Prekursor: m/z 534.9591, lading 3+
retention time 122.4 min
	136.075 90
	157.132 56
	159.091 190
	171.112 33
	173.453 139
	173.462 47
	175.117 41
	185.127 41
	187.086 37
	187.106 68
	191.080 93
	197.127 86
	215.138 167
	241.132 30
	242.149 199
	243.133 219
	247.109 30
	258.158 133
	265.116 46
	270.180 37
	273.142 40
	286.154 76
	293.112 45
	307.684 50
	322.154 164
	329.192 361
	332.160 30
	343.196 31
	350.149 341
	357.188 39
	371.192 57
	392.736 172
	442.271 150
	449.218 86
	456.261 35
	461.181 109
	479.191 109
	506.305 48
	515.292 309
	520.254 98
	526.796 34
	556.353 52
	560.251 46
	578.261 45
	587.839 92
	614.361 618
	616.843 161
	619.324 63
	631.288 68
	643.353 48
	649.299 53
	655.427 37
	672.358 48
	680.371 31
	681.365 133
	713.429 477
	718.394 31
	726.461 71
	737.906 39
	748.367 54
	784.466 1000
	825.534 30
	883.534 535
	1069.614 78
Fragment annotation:
  784.466 y7
  614.361 y5
  883.534 y8
  713.429 y6
  329.192 y3
  350.149 int YW
  515.292 y4
  243.133 int LE
  242.149 b3
  159.091 imm(W)
  392.736 y7++
  215.138 int LE-CO
  322.154 int YW-CO
  616.843 y10++
  442.271 y8++
  258.158 int WV-CO
  681.365 y11++
  461.181 int EYW-H2O
  479.191 int EYW
  520.254 int YWVA
  136.075 imm(Y)
  449.218 int YWV
  1069.614 y9
  286.154 int WV
  371.192 b4
  157.132 int AL-CO
  307.684 y5++
  672.358 y11-H2O++
  265.116 int EY-CO
  578.261 int EYWV
  293.112 int EY
  185.127 int AL
  175.117 y1
  737.906 y12++
  270.180 int VAV
  456.261 int WVAV
  526.796 y9-NH3++
  171.112 int VA
  343.196 a4
Match: GALEYWVAVVK[+58.0055]PGR - fair
Measured neutral mass: 1601.855 Da

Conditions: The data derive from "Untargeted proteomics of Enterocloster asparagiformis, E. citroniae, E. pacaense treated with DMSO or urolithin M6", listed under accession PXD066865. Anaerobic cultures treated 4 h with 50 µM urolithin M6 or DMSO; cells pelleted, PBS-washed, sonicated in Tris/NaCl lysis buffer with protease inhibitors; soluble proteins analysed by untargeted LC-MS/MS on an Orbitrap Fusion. Sample details: material: cell lysate; treatment: vehicle (DMSO); time: 4 h. The peptides result from digestion with trypsin. MS instrument: Orbitrap Fusion.